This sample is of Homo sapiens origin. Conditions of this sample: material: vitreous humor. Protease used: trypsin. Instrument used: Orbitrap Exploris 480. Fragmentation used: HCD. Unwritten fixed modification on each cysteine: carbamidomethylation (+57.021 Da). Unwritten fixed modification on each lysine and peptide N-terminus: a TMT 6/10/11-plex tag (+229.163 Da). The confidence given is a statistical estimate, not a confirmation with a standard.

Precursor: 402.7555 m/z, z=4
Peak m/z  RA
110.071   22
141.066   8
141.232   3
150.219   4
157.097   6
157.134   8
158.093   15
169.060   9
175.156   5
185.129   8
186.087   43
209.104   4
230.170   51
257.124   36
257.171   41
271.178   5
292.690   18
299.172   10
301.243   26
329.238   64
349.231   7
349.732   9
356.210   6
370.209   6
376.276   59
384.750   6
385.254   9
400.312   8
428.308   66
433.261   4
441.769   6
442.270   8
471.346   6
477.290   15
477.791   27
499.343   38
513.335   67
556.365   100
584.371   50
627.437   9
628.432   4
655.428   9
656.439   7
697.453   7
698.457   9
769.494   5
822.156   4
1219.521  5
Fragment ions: 110.07 [H immonium], 157.10 [int. GV], 157.13 [int. AL-CO], 158.09 [int. AN-CO], 185.13 [int. AL], 186.09 [int. AN], 209.10 [int. AH], 230.17 [cleaved tag], 257.12 [int. ANA], 257.17 [y2(2+)], 292.69 [y3(2+)], 299.17 [int. NAL], 301.24 [a1], 329.24 [b1], 349.23 [y4(2+)], 370.21 [int. ANAL], 376.28 [y1], 384.75 [y5(2+)], 400.31 [a2], 428.31 [b2], 433.26 [y6-NH3(2+)], 441.77 [y6(2+)], 471.35 [a3], 477.29 [y7(2+)], 499.34 [b3], 513.34 [y2], 556.37 [b4], 584.37 [y3], 627.44 [a5], 655.43 [b5], 697.45 [y4]
Candidate: VVAGVANALAHK (confidence 99%)
Modified residues: only the fixed ones | Molecular formula: C67[13C]8H128N18[15N]2O18 | Monoisotopic mass: 1606.9925 Da | Error: +0.3 ppm | Intensity explained: 86% | Bond coverage: 11 of 11 | Residues the ladder does not order: none